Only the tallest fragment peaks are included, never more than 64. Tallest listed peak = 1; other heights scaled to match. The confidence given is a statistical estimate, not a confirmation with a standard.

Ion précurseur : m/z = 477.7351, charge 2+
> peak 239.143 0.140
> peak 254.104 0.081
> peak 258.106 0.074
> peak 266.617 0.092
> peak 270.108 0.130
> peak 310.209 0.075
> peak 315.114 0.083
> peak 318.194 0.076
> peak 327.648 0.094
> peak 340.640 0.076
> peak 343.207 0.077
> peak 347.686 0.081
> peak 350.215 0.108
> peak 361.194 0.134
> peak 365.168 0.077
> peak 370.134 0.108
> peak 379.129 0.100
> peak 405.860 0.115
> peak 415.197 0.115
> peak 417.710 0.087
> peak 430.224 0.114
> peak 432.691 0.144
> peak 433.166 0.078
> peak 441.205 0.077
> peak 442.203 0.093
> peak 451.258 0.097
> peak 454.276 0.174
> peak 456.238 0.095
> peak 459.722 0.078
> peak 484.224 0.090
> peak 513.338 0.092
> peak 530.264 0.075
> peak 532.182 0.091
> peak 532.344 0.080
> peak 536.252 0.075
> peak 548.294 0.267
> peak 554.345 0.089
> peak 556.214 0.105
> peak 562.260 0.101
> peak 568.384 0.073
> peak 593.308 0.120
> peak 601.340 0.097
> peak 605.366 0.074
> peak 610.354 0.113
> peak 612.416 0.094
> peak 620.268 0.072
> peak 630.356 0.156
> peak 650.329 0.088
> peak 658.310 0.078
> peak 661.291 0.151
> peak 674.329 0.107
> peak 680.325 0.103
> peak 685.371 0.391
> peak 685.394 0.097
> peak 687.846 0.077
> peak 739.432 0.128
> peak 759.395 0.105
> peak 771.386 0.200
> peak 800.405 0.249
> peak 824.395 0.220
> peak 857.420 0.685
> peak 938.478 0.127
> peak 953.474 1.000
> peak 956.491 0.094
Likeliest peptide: PGDSFYIR
Match confidence: probable
PTMs: none | Precursor error: -5.3 ppm | Intensity explained: 18% | Backbone bonds with an ion: 4 of 7 | From protein: Disks large homolog 5 (Dlg5, E9Q9R9) | Taxon: Mus musculus | Cleavage: one end was not made by the enzyme
Marked peaks: y7 at 857.420, y5 at 685.371, y6 at 800.405, b3 at 270.108, y3 at 451.258

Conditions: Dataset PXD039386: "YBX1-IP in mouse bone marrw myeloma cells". Sampled organism(s): Mus musculus. Conditions of this sample: material: bone marrow myeloma cells; treatment: immunoprecipitation with anti-YBX1 antibody; extract: YBX1 immunoprecipitate, in-gel trypsin digest. The digestion used trypsin. These are CID spectra acquired on Q Exactive HF.